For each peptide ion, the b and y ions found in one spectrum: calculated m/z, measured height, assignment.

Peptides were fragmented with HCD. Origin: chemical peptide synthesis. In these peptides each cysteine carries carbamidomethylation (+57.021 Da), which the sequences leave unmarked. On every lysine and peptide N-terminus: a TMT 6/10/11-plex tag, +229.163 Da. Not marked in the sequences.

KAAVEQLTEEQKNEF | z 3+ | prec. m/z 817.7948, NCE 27
166.086 2 y1
294.218 2 b1++
329.736 6 b2++
365.255 18 b3++
409.172 2 y3
414.789 21 b4++
479.310 49 b5++
543.340 100 b6++
587.428 4 b1
599.882 89 b7++
627.314 4 y8++
650.405 48 b8++
658.465 1 b2
683.856 1 y9++
714.927 39 b9++
766.430 25 y4
779.448 38 b10++
828.571 8 b4
843.477 18 b11++
894.488 19 y5
957.613 10 b5
1022.106 8 b12++
1023.531 20 y6
1079.128 2 b13++
1085.672 8 b6
1143.649 1 b14++
1152.573 16 y7
1198.756 5 b7
1253.621 26 y8
1299.804 2 b8
1366.705 6 y9
1494.764 2 y10
1623.806 1 y11

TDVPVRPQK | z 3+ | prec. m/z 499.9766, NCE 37
301.197 13 y3++
331.218 4 b1
376.276 15 y1
379.248 1 y4++
446.245 61 b2
449.271 13 b6++
477.308 14 y6++
504.334 8 y2
526.843 100 y7++
545.313 45 b3
561.827 3 b8++
584.356 9 y8++
601.387 50 y3
642.366 3 b4
741.434 12 b5
953.609 3 y6

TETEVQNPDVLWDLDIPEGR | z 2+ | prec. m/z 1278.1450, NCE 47
175.119 32 y1
232.140 70 y2
331.218 37 b1
361.183 5 y3
458.236 55 y4
460.260 63 b2
561.308 43 b3
571.320 100 y5
686.347 4 y6
690.351 86 b4
789.419 23 b5
799.431 14 y7
914.458 2 y8
917.478 14 b6
1031.521 6 b7
1243.600 2 b9
1312.690 2 y11

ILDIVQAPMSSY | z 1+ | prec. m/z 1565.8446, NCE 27
343.254 2 b1
456.338 3 b2
571.365 13 b3
584.238 5 y5
655.276 3 y6
684.449 15 b4
783.518 25 b5
911.576 42 b6
982.613 100 b7
1079.666 2 b8
1210.707 7 b9
1297.739 6 b10
1384.771 5 b11

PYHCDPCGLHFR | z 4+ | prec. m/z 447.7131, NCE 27
175.119 7 y1
230.127 29 y3++
286.669 3 y4++
296.150 2 y7+++
314.176 22 b3++
315.180 4 y5++
322.187 23 y2
387.836 4 y9+++
394.192 8 b4++
395.195 7 y6++
433.522 8 y10+++
443.721 100 y7++
451.705 84 b5++
459.246 44 y3
489.555 3 b10+++
490.286 50 b2
500.231 4 b6++
501.235 11 y8++
572.330 3 y4
580.247 5 b7++
581.250 15 y9++
608.758 23 b8++
627.345 8 b3
629.352 13 y5
649.779 2 y10++
665.299 4 b9++
789.382 5 y6
886.435 8 y7
902.403 3 b5

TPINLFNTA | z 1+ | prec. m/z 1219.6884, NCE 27
331.218 65 b1
452.214 1 y4
541.355 49 b3
655.398 56 b4
679.341 3 y6
768.482 100 b5
889.478 74 y8
915.550 85 b6
1029.593 60 b7
1130.641 55 b8